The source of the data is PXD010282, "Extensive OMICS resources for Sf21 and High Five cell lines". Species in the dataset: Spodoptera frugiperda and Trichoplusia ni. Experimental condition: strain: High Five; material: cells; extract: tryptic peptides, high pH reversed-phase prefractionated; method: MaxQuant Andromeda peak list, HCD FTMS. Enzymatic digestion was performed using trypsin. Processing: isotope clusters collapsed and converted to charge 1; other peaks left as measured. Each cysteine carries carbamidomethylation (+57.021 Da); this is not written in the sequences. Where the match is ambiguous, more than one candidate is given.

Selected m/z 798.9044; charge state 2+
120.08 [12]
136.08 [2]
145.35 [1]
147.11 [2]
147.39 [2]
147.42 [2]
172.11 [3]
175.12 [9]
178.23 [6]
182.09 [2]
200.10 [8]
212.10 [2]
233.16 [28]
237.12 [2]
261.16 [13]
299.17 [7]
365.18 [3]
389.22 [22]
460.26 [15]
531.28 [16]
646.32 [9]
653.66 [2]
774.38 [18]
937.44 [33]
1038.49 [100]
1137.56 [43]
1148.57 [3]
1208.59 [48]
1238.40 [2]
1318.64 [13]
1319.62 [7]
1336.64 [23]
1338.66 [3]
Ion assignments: y1+ 175.12, y4+ 531.28, y5+ 646.32, y6+ 774.38, y7+ 937.44, y8+ 1038.49, y9+ 1137.56, y10+ 1208.59, y11+ 1336.64, b2+ 261.16, b3+ 389.22, b4+ 460.26, y11-H2O+ 1318.64, y11-NH3+ 1319.62, a2+ 233.16, QA-CO internal 172.11, QA internal 200.10, QAV internal 299.17, F immonium 120.08, Y immonium 136.08
Top candidate: FIQAVTYQDNLER
Probability correct: 99%
Next best: none
Calculated monoisotopic mass: 1595.7944 Da
Intensity explained: 93%
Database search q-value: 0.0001
Protein: UPF0505 protein C16orf62 isoform X1 (LOC113506992, A0A7E5WZI7)
Location: 627-639
Species: Trichoplusia ni
Neutral mass: 1595.794 Da
Stretches of unproven order: F1-I2, N10-E12